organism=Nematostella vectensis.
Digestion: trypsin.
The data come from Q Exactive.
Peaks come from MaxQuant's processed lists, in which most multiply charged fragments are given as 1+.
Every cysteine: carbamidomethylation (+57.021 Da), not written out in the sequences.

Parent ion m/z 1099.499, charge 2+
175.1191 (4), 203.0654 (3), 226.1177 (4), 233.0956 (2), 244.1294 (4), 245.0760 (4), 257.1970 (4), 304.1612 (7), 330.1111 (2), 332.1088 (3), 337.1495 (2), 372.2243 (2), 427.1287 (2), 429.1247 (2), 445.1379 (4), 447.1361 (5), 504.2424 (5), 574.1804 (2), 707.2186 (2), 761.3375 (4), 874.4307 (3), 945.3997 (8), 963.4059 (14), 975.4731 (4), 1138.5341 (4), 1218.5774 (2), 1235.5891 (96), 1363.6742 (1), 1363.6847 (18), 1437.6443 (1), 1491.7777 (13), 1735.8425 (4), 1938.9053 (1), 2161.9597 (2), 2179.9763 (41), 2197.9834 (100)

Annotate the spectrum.
m/z 175.1191: y1 +R
m/z 304.1612: y2 +E
m/z 504.2424: y4 +AE
m/z 761.3375: y6 +QE
m/z 874.4307: y7 +I
m/z 975.4731: y8 +T
m/z 1138.5341: y9 +Y
m/z 1235.5891: y10 +P
m/z 1363.6847: y11 +K
m/z 1491.7777: y12 +K
m/z 1735.8425: y14 +ED
m/z 707.2186: b6
m/z 963.4059: b8 +KK
m/z 1437.6443: b12
m/z 1218.5774: y10-NH3
m/z 330.1111: b3-H2O
m/z 445.1379: b4-H2O
m/z 574.1804: b5-H2O
m/z 945.3997: b8-H2O
m/z 233.0956: a2
m/z 2197.9834: prec
m/z 203.0654: SD internal
m/z 244.1294: DK internal
m/z 245.0760: DE internal
m/z 257.1970: KK internal
m/z 332.1088: SDE internal
m/z 372.2243: DKK internal
m/z 447.1361: SDED internal

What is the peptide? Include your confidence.
1. EMSDEDKKPYTIQEAEER: 99%

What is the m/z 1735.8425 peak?
Assignment for m/z 1735.8425: y14, i.e. the last 14 residues (EDKKPYTIQEAEER), charge 1+.